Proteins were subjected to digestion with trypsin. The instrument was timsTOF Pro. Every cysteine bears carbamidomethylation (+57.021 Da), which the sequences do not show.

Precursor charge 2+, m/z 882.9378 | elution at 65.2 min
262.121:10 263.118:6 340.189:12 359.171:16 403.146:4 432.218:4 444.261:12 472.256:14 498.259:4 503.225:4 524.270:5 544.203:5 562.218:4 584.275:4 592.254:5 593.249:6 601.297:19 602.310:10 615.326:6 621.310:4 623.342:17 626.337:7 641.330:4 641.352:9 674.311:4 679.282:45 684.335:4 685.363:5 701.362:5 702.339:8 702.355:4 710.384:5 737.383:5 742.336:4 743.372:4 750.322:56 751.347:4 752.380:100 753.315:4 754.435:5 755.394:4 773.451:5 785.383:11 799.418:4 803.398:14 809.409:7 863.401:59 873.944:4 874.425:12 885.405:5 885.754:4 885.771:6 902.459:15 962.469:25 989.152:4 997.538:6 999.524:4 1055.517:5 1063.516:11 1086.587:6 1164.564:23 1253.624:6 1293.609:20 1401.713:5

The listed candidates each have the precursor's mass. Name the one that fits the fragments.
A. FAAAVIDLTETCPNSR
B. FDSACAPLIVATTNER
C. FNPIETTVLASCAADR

Answer: C
Series b and y, matched ions: 1 for A, 1 for B and 19 for C.

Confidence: 99%
Peaks accounted for: y14++ 752.380; y8+ 863.401; y7+ 750.322; y6+ 679.282; y9+ 962.469; y11+ 1164.564; y12+ 1293.609; b5+ 601.297; b3+ 359.171; b8+ 902.459; b7+ 803.398; b4+ 472.256; a4+ 444.261; int PIE 340.189; precursor-NH3++ 874.425; y10+ 1063.516; b7-H2O+ 785.383; b2+ 262.121; int PIETTV 641.352; b6+ 702.339; y15++ 809.409; b10+ 1086.587; b9-H2O+ 997.538; y5+ 592.254; y4+ 432.218; y14-H2O++ 743.372; precursor-H2O++ 873.944; b6-H2O+ 684.335; b5-NH3+ 584.275